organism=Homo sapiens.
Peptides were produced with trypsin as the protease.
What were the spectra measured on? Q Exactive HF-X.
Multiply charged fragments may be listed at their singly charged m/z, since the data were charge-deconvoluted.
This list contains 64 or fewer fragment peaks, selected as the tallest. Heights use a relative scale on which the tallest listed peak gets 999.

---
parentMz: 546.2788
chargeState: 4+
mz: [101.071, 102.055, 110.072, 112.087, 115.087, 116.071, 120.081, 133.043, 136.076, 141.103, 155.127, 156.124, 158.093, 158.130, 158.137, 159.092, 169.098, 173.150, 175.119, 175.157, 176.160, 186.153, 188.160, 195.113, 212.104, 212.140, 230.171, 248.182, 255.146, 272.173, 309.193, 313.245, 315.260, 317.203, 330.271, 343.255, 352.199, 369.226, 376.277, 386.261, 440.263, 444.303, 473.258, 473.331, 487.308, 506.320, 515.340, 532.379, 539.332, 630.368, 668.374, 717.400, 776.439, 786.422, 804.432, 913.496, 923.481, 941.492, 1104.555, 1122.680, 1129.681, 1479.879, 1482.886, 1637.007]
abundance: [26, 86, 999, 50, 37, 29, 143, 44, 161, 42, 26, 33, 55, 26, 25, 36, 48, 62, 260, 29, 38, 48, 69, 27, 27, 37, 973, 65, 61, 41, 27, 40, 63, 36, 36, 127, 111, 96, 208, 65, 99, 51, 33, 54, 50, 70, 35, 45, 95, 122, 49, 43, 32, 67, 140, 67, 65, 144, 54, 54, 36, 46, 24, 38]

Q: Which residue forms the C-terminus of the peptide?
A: R = arginine.

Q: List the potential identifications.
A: (+229.16)-LTADSSHYLC(+57.02)HEVAPPR
Confidence: 0.99
Close rivals: none in contention

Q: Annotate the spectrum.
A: 102.055 immonium E; 110.072 immonium H; 112.087 immonium R-NH3; 133.043 immonium C(cam); 136.076 immonium Y; 141.103 int(AP-CO); 158.093 y1-NH3; 169.098 int(AP); 175.119 y1; 195.113 int(PP); 230.171 tag ion; 255.146 y2-NH3; 272.173 y2; 315.260 a1; 343.255 b1; 352.199 y3-NH3; 369.226 y3; 440.263 y4; 444.303 b2; 515.340 b3; 539.332 y5; 630.368 b4; 668.374 y6; 717.400 b5; 776.439 a6; 786.422 b6-H2O; 804.432 b6; 913.496 a7; 923.481 b7-H2O; 941.492 b7; 1104.555 b8

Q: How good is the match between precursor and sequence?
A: The error is +1.0 ppm relative to the theoretical m/z of 546.2783.

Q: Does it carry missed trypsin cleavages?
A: No missed cleavages.

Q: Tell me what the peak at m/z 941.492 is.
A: The identity of the m/z 941.492 peak is b7: the first 7 residues (LTADSSH), charge 1+.

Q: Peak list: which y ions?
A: y1, y2, y3, y4, y5 and y6.